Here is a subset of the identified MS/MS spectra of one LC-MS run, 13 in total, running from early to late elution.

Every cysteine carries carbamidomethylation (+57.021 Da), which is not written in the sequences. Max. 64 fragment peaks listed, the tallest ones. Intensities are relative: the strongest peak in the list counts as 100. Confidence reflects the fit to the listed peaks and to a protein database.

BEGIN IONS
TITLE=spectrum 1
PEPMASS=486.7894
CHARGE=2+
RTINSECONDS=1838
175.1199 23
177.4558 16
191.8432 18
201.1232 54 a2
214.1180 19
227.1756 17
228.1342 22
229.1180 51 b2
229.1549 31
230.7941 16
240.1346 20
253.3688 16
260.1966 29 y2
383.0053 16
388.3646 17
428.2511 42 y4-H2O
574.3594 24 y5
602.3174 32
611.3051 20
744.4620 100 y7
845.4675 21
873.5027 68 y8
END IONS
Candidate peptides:
* VEGLKEGLK (high)
Precursor mass error: -0.9 ppm | Share of listed intensity explained: 55% | Bonds covered: 4 of 8

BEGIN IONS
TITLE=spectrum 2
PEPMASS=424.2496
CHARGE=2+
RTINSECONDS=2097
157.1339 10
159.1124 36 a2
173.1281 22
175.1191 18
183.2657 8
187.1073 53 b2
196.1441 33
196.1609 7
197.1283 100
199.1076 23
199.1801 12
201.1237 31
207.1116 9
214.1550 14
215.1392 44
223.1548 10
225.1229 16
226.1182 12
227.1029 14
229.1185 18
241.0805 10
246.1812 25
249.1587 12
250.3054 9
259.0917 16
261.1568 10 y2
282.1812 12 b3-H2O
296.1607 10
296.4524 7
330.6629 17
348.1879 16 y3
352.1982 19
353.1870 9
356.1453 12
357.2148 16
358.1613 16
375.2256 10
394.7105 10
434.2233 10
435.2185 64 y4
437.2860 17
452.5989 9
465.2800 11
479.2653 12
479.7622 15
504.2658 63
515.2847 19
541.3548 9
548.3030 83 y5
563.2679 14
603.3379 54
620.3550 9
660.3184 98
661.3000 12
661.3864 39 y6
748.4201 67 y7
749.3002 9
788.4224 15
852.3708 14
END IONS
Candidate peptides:
* VSILSSNK (high)
Precursor mass error: +4.2 ppm | Share of listed intensity explained: 28% | Bonds covered: 6 of 7

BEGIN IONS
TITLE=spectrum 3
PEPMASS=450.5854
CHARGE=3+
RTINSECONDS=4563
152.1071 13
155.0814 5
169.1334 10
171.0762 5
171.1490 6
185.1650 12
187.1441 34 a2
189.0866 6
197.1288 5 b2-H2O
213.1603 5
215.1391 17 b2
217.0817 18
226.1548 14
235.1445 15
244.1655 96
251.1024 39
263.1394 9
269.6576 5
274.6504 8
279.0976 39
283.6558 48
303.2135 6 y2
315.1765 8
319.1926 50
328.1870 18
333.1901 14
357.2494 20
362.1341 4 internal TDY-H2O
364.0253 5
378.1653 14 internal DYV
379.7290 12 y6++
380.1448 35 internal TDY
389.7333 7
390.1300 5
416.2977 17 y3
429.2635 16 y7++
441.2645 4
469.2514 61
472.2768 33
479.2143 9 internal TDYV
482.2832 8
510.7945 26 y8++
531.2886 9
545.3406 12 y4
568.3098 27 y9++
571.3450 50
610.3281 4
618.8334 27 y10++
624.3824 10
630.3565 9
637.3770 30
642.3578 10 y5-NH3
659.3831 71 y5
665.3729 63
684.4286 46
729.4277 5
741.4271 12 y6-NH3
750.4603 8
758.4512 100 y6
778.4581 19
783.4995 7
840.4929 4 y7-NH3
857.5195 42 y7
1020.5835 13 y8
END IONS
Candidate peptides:
* LTDYVVNELRK (high)
Precursor mass error: -0.5 ppm | Share of listed intensity explained: 38% | Bonds covered: 9 of 10

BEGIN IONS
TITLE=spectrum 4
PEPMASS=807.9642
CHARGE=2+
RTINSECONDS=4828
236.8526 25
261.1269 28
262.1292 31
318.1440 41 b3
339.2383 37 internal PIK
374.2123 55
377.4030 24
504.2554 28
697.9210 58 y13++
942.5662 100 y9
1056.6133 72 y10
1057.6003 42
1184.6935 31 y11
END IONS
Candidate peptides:
* GYPIKNPQTIATAIK (fairly high)
Precursor mass error: -0.2 ppm | Share of listed intensity explained: 59% | Bonds covered: 5 of 14

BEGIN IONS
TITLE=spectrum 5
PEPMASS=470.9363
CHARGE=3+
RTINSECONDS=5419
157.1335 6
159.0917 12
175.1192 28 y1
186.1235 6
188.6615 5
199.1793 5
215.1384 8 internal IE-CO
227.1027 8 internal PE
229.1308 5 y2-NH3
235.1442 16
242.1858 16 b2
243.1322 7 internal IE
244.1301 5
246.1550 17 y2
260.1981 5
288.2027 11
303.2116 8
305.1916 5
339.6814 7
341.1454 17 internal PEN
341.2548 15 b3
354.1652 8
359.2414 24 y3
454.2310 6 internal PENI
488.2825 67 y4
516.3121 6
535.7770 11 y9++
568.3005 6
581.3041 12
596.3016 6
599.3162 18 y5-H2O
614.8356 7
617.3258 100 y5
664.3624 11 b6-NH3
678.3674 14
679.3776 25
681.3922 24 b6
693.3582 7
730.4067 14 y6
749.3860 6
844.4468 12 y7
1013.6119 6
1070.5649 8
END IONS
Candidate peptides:
* IKVPENIEEIAR (high)
Precursor mass error: -0.5 ppm | Share of listed intensity explained: 67% | Bonds covered: 9 of 11

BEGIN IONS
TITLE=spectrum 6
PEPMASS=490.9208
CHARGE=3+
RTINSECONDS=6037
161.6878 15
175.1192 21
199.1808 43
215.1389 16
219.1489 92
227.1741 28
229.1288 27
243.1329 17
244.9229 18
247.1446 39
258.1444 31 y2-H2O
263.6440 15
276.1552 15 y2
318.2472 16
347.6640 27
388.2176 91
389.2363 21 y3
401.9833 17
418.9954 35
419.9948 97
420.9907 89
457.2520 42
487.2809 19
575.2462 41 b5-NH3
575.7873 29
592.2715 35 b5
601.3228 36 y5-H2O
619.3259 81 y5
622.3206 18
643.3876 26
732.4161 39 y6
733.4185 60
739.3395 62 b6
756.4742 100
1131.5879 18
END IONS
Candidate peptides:
* KYGENFLETLEK (fairly high)
Precursor mass error: +0.2 ppm | Share of listed intensity explained: 26% | Bonds covered: 5 of 11

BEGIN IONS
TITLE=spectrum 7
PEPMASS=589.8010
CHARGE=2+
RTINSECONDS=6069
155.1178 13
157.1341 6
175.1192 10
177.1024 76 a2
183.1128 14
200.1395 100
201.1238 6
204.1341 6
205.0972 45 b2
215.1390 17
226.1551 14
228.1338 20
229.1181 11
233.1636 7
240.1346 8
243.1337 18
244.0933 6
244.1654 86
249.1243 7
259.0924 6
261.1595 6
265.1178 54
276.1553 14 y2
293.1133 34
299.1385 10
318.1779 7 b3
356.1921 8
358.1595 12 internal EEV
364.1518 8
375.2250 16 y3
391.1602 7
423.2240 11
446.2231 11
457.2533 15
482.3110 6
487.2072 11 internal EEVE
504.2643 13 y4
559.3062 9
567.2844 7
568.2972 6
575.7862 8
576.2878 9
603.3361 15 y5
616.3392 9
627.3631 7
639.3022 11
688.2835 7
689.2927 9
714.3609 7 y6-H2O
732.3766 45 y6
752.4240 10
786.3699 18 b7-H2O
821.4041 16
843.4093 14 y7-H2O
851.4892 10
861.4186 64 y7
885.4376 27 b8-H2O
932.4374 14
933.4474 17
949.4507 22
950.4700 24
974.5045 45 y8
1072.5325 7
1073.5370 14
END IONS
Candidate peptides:
* GFLEEVEVEK (high)
Precursor mass error: +0.7 ppm | Share of listed intensity explained: 37% | Bonds covered: 7 of 9
Probably co-isolated: NIQDFLSDPK (2+), giving b2 228.1338, y2 244.1654, b3 356.1921, y4 446.2231, y5 559.3062, y7 821.4041

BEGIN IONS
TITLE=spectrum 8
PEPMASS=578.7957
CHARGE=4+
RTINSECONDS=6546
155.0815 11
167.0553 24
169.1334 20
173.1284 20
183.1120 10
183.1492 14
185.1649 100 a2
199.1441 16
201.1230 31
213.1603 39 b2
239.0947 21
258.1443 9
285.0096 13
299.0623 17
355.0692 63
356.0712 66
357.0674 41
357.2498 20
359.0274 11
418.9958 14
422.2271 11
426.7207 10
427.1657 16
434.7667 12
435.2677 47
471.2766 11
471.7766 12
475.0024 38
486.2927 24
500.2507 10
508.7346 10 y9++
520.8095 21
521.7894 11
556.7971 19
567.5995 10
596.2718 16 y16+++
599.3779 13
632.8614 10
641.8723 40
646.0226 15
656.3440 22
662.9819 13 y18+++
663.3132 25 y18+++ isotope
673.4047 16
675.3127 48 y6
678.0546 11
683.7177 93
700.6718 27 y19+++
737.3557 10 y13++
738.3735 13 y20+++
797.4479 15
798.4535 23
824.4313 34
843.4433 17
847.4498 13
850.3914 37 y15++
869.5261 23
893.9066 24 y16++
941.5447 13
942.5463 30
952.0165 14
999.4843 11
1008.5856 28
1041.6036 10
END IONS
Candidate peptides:
* VILSISPEKDVDGFHPENMGK (fairly high)
Precursor mass error: +0.8 ppm | Share of listed intensity explained: 24% | Bonds covered: 8 of 20

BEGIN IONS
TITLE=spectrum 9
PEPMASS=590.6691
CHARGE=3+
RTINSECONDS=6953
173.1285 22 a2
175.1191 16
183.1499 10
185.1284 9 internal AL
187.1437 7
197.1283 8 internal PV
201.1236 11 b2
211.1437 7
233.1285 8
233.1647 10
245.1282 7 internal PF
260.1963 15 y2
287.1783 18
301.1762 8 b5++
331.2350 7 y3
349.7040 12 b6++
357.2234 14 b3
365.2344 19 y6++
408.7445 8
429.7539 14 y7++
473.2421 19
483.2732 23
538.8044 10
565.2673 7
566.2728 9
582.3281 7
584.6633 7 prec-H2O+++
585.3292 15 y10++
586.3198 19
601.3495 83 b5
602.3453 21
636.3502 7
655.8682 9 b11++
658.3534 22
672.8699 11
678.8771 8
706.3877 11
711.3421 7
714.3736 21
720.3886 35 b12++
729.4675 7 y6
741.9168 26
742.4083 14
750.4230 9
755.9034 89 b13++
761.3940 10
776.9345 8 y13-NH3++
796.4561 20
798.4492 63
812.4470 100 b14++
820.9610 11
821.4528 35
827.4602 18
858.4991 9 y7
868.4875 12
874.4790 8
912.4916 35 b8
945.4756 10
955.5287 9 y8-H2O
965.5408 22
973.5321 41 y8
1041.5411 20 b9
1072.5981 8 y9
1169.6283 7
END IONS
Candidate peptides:
* SLRPFPVDEIREALK (high)
Precursor mass error: +1.1 ppm | Share of listed intensity explained: 53% | Bonds covered: 11 of 14

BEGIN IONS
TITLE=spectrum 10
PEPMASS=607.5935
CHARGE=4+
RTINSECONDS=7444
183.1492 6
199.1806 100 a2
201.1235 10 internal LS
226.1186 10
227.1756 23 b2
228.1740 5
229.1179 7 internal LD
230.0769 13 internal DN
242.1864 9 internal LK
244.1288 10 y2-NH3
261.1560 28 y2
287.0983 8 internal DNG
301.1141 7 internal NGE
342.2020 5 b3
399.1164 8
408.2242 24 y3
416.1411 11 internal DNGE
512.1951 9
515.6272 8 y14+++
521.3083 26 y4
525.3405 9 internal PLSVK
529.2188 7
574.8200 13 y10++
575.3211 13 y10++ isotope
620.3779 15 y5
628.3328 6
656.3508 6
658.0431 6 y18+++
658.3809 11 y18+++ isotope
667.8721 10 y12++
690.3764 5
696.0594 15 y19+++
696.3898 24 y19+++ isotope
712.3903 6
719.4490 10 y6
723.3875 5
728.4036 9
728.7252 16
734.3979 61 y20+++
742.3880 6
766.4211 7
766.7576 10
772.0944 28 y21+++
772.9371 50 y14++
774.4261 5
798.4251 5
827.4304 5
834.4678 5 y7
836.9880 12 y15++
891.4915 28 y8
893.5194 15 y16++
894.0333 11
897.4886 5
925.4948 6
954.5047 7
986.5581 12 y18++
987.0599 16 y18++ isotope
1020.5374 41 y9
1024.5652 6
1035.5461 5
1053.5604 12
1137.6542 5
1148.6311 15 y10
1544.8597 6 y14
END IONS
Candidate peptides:
* LLDNGELKPLSVKEGDVVLFNK (high)
Precursor mass error: +1.2 ppm | Share of listed intensity explained: 78% | Bonds covered: 17 of 21

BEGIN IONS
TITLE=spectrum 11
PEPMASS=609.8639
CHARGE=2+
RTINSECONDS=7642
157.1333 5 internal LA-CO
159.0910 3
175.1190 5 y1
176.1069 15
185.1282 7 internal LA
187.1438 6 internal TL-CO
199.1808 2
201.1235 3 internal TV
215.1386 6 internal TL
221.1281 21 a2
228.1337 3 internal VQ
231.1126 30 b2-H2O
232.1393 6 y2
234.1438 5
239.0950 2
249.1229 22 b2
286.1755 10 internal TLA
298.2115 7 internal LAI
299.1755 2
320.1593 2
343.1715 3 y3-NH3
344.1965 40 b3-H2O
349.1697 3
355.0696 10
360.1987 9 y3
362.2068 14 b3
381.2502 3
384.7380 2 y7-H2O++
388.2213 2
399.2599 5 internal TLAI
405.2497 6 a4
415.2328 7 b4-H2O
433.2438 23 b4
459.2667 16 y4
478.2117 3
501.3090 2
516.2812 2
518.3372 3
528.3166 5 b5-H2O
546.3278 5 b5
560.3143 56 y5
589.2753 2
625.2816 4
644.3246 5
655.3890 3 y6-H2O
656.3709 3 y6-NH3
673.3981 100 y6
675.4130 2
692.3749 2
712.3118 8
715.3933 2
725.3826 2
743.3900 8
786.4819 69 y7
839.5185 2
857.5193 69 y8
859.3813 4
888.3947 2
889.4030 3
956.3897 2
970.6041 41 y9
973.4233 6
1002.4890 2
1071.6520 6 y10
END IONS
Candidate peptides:
* FTLAILTVQGR (high)
Precursor mass error: +0.0 ppm | Share of listed intensity explained: 84% | Bonds covered: 10 of 10
Probably co-isolated: DKGLTEVINFSFEDSK (3+), giving y2 234.1438, y3 349.1697, y4 478.2117, y5 625.2816, b6 644.3246, y6 712.3118, b7 743.3900, y7 859.3813, y8 973.4233

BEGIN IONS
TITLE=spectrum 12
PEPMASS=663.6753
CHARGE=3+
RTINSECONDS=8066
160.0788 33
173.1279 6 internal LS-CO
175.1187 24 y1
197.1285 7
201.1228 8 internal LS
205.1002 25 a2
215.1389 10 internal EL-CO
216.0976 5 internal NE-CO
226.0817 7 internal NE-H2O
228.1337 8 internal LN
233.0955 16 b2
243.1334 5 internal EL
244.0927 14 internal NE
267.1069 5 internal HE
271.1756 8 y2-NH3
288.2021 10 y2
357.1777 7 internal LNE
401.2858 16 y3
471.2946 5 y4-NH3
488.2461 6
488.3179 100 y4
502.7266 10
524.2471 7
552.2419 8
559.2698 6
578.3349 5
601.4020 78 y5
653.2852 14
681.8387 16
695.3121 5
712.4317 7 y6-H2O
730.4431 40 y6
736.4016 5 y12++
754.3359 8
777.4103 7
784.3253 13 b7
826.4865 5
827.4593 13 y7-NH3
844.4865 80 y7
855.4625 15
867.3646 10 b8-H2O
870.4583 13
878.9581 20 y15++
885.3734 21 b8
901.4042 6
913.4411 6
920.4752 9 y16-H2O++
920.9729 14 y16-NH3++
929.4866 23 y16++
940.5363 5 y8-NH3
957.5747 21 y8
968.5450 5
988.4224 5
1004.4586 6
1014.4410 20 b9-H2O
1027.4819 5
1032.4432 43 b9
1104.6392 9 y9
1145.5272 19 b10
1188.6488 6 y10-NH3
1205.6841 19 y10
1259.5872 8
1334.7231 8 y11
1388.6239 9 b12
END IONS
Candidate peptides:
* MTGLDHETFLNELSLLR (high)
Precursor mass error: +0.2 ppm | Share of listed intensity explained: 79% | Bonds covered: 14 of 16

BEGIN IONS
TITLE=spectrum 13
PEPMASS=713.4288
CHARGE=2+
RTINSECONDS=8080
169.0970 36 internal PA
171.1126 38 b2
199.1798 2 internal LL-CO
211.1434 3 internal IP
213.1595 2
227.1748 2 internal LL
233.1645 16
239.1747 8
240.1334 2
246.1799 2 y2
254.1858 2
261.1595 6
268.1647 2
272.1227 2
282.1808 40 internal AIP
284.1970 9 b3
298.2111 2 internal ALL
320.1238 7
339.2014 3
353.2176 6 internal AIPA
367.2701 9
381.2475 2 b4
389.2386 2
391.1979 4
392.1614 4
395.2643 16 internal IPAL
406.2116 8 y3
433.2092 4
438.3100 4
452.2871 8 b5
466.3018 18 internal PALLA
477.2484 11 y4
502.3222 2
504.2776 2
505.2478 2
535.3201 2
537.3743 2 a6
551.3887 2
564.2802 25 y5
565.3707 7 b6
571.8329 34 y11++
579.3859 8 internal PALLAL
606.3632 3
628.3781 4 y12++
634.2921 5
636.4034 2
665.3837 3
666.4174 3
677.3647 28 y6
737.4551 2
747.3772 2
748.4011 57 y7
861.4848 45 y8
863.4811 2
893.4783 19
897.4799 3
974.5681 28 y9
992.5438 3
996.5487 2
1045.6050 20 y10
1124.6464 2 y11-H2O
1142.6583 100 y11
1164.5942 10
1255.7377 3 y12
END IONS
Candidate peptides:
* VAIPALLALSACVK (high)
Precursor mass error: +0.4 ppm | Share of listed intensity explained: 80% | Bonds covered: 11 of 13
Probably co-isolated: LFGDVPMYIELK (2+), giving b2 261.1595, y3 389.2386, b4 433.2092, y4 502.3222, y5 665.3837, y7 893.4783, y8 992.5438, y10 1164.5942

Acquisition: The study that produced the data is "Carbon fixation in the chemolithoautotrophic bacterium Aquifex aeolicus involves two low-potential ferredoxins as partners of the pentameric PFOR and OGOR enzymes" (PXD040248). Sample from Aquifex aeolicus. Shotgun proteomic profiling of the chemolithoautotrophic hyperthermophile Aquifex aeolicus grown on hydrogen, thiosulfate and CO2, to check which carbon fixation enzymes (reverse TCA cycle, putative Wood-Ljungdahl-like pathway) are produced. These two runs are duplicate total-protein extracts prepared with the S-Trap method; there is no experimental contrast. Conditions of this sample: strain: VF5; material: cells; medium: SME mineral medium with H2/CO2 and thiosulfate; time: late exponential phase; extract: soluble fraction. Proteolysis was carried out with trypsin. Setup: Q Exactive, HCD.